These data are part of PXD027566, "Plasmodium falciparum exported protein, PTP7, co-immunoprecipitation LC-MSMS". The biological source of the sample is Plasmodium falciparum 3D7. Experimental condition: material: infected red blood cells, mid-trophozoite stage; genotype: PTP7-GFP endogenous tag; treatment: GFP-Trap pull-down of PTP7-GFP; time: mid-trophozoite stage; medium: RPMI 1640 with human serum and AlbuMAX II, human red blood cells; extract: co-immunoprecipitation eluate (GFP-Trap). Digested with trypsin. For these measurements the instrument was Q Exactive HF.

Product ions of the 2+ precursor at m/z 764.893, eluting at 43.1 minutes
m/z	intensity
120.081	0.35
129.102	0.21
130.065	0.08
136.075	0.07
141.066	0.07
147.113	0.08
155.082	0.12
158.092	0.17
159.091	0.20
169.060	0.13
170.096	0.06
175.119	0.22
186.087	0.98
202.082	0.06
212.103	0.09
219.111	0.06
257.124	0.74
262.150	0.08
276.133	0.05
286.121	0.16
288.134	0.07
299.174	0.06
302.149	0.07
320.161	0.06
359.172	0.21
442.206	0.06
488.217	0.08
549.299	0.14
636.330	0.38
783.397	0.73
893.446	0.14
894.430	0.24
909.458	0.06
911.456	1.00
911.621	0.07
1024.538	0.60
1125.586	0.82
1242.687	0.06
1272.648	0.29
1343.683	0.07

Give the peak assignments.
120.081 → F immonium
158.092 → a2
169.060 → b2-NH3
175.119 → y1
186.087 → b2
219.111 → internal-AF
257.124 → b3
262.150 → y2
276.133 → internal-QF
302.149 → internal-AFT-H2O
320.161 → internal-AFT
488.217 → b5-NH3
549.299 → y5
636.330 → y6
783.397 → y7
893.446 → b8
894.430 → y8-NH3
911.456 → y8
1024.538 → y9
1125.586 → y10
1272.648 → y11
1343.683 → y12

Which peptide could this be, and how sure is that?
* ANAFTIQFSSSLSR	confident, 99%

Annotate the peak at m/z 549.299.
Peak m/z 549.299 -> y5: the last 5 residues (SSLSR), charge 1+.

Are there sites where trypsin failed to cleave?
There are none.

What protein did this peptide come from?
Parasitophorous vacuolar protein 1 (PF3D7_1129100, Q8II72), residues 348 to 361.

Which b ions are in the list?
b2, b3 and b8.